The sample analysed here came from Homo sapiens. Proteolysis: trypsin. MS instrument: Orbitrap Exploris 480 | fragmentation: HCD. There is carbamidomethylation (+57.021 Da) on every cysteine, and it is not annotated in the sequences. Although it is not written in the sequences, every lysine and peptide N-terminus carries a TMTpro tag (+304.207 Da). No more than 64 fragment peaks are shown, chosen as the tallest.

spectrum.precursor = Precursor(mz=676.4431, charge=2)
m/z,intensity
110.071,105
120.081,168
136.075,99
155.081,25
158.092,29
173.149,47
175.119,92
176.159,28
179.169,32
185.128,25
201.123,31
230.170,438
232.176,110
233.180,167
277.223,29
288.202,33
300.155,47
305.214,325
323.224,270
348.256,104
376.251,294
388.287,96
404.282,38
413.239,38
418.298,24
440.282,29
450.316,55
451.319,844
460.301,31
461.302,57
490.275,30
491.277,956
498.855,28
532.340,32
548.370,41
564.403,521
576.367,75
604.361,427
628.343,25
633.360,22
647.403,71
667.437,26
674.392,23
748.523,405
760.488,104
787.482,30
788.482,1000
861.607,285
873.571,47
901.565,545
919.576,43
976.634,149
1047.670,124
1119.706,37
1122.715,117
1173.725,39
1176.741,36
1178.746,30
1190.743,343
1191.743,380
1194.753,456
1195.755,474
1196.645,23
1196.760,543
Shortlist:
1. ADIALIK [0.65]
2. ADIALLK [0.15]
3. none of these [0.20]
Leucine and isoleucine cannot be told apart here.
Neutral mass: 1350.872 Da
Peak annotations for the leading candidate:
451.319 y1
564.403 y2
748.523 y4
861.607 y5
976.634 y6
376.251 b1
491.277 b2
604.361 b3
788.482 b5
901.565 b6
348.256 a1
576.367 a3
760.488 a5
873.571 a6
667.437 precursor-H2O^2+
185.128 int IA
300.155 int DIA
413.239 int DIAL
305.214 whole tag